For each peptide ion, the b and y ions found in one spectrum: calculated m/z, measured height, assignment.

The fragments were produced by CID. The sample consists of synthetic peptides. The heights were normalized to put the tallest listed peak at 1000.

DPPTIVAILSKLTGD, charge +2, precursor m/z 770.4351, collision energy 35
292.114; 60 y_3 / 405.198; 30 y_4 / 411.187; 20 b_4
459.269; 10 y_9++ / 508.803; 40 y_10++ / 524.271; 60 b_5
533.293; 160 y_5 / 565.345; 20 y_11++ / 568.340; 120 b_11++
615.869; 40 y_12++ / 620.325; 240 y_6 / 623.340; 100 b_6
624.882; 120 b_12++ / 664.395; 70 y_13++ / 675.406; 1000 b_13++
694.377; 200 b_7 / 703.916; 440 b_14++ / 712.922; 140 y_14++
733.409; 190 y_7 / 807.461; 200 b_8 / 846.493; 70 y_8
917.530; 110 y_9 / 920.545; 250 b_9 / 1007.577; 160 b_10
1016.599; 140 y_10 / 1129.683; 10 y_11 / 1135.672; 110 b_11
1230.730; 30 y_12 / 1248.756; 230 b_12 / 1327.783; 20 y_13
1349.804; 20 b_13

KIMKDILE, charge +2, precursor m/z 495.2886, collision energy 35
148.060; 128 y_1 / 242.186; 170 b_2 / 261.145; 362 y_2
365.220; 106 b_6++ / 373.227; 340 b_3 / 374.229; 170 y_3
421.762; 489 b_7++ / 431.241; 192 y_7++ / 489.255; 192 y_4
501.322; 43 b_4 / 616.349; 128 b_5 / 617.350; 234 y_5
729.433; 489 b_6 / 748.391; 830 y_6 / 842.517; 702 b_7
861.475; 1000 y_7

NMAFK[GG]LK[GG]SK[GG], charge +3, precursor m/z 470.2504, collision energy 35
174.598; 30 y_2++ / 246.091; 170 b_2 / 261.156; 80 y_1
295.666; 40 y_3++ / 317.128; 110 b_3 / 348.188; 270 y_2
352.208; 60 y_4++ / 353.671; 20 b_5++ / 410.213; 20 b_6++
464.196; 50 b_4 / 531.282; 150 b_7++ / 546.812; 220 y_6++
574.798; 70 b_8++ / 582.330; 1000 y_7++ / 590.326; 100 y_3
647.850; 200 y_8++ / 703.410; 40 y_4 / 706.334; 20 b_5
819.418; 20 b_6

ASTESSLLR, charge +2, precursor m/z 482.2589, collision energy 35
159.076; 69 b_2 / 175.119; 172 y_1 / 288.203; 172 y_2
352.701; 34 y_6++ / 389.167; 172 b_4 / 401.287; 138 y_3
403.224; 1000 y_7++ / 446.740; 69 y_8++ / 476.199; 103 b_5
488.319; 172 y_4 / 563.231; 69 b_6 / 575.351; 517 y_5
676.315; 69 b_7 / 704.394; 241 y_6 / 789.399; 138 b_8
805.441; 379 y_7

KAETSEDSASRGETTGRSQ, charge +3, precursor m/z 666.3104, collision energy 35
329.182; 10 b_3 / 548.279; 10 y_5 / 575.284; 20 y_11++
581.770; 20 b_11++ / 610.281; 50 b_12++ / 618.800; 510 y_12++
646.304; 20 b_6 / 649.326; 50 y_6 / 674.802; 20 b_13++
676.313; 60 y_13++ / 740.835; 50 y_14++ / 761.331; 100 b_7
775.850; 20 b_15++ / 784.351; 130 y_15++ / 835.390; 260 y_8
882.411; 10 b_17++ / 899.396; 290 y_17++ / 925.927; 110 b_18++
934.914; 1000 y_18++